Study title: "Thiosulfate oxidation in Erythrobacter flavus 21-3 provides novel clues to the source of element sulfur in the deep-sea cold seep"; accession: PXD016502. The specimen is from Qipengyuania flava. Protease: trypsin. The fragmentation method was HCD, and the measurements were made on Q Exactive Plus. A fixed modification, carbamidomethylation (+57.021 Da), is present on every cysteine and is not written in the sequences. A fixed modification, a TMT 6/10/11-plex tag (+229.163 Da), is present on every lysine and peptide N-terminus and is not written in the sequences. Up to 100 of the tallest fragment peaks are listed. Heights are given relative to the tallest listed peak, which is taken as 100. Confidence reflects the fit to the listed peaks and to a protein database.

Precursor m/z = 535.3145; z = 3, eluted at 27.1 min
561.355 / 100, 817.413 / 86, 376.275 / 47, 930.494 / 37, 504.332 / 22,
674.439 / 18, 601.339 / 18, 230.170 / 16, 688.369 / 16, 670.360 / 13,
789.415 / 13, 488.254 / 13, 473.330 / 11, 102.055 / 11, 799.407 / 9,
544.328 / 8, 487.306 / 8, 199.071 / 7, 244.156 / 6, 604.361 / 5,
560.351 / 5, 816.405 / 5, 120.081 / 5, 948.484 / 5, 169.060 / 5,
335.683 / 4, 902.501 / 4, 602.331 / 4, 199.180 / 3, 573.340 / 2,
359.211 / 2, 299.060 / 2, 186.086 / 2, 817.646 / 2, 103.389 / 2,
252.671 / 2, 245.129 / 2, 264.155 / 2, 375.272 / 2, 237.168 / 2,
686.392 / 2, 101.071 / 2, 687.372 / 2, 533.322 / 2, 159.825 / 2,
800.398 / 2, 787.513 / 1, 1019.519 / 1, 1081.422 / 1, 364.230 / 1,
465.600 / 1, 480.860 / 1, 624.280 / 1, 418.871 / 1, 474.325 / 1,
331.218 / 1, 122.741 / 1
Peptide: EELSELLGQK [very strong]
Precursor error: -1.1 ppm
Intensity explained: 83%
Backbone bonds with an ion: 9 of 9
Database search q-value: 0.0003
Protein: GTPase Era (era, A0A222ETX4)
Location: 266-275
Order not fixed by the main ion series: none
Peaks accounted for:
* 376.275 = y1
* 504.332 = y2
* 252.671 = y2++
* 561.355 = y3
* 674.439 = y4
* 359.211 = b1
* 488.254 = b2
* 601.339 = b3
* 688.369 = b4
* 817.413 = b5
* 930.494 = b6
* 487.306 = y2-NH3
* 244.156 = y2-NH3++
* 544.328 = y3-NH3
* 670.360 = b4-H2O
* 799.407 = b5-H2O
* 331.218 = a1
* 573.340 = a3
* 789.415 = a5
* 902.501 = a6
* 186.086 = GQ internal
* 101.071 = immonium Q
* 102.055 = immonium E
* 230.170 = cleaved tag